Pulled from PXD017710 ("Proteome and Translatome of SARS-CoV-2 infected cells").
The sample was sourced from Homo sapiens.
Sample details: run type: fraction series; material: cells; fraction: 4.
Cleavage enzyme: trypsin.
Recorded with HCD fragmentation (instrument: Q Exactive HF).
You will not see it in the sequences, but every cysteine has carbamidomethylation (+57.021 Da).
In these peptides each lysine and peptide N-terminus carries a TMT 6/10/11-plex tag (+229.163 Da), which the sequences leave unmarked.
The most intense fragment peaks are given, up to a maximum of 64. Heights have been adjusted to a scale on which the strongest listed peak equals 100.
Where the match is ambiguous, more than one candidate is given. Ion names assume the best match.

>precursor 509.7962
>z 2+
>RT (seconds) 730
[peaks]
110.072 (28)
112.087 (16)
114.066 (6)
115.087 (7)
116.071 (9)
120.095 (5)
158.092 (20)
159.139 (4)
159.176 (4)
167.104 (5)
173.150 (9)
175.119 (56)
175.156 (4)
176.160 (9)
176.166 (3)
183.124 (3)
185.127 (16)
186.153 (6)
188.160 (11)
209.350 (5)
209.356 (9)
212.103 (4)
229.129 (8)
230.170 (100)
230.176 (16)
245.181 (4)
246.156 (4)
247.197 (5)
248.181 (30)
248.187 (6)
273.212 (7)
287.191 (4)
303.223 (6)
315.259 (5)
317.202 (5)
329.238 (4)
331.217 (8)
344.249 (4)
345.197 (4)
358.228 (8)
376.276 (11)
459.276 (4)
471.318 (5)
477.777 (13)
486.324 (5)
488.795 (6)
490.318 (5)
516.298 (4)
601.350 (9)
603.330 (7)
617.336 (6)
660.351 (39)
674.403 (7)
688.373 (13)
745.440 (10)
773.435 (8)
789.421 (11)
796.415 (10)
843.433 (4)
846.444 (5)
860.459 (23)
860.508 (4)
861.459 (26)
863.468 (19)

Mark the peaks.
y1 = 175.119 | y2 = 246.156 | y7 = 617.336 | y8 = 688.373 | b1 = 331.217 | b3 = 459.276 | b4 = 516.298 | b5 = 603.330 | b6 = 660.351 | b7 = 773.435 | y1-NH3 = 158.092 | y2-NH3 = 229.129 | a1 = 303.223 | a7 = 745.440 | R-NH3 immonium = 112.087 | tag ion = 230.170

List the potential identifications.
TAGGSGLAR
P(correct): 99%

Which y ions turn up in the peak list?
y1, y2, y7 and y8.